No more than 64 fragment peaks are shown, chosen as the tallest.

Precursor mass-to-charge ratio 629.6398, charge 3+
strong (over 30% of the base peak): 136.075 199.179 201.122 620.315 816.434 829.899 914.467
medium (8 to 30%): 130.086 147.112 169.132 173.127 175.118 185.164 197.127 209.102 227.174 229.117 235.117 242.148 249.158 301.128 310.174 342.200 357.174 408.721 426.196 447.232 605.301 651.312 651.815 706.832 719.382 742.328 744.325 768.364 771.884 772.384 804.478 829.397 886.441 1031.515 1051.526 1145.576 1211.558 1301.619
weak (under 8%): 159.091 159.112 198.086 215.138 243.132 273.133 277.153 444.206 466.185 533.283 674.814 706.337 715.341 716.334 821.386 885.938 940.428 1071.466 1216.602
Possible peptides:
1. YIC[+57.0215]PHAPTMPVSLNMR [near certain]
Mods: carbamidomethylation on C3
Formula: C82H131N23O22S3
Calculated monoisotopic mass: 1885.9001 Da
Backbone bonds with an ion: 9 of 15
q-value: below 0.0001
From protein: Acyl-protein thioesterase 1 (LYPLA1, A0A671TV42)
Protein positions: 51-66
Taxon: Sparus aurata
Precursor neutral mass: 1885.898 Da
Fragment ions:
  136.075 Y immonium
  816.434 y7
  620.315 y5
  249.158 a2
  719.382 y6
  1145.576 y10
  742.328 b6
  408.721 y7(2+)
  175.118 y1
  466.185 internal C[+57.0215]PHA
  1071.466 b9
  940.428 b8
  277.153 b2
  1216.602 y11
  533.283 y4

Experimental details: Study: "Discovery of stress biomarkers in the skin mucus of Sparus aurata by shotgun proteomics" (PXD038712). The sample originates from Sparus aurata. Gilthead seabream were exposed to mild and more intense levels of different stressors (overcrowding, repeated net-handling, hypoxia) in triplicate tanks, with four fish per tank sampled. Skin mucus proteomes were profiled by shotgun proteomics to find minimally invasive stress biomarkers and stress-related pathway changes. Sample details: material: skin mucus; treatment: hypoxia. Proteolysis was carried out with trypsin. What were the spectra measured on? Q Exactive.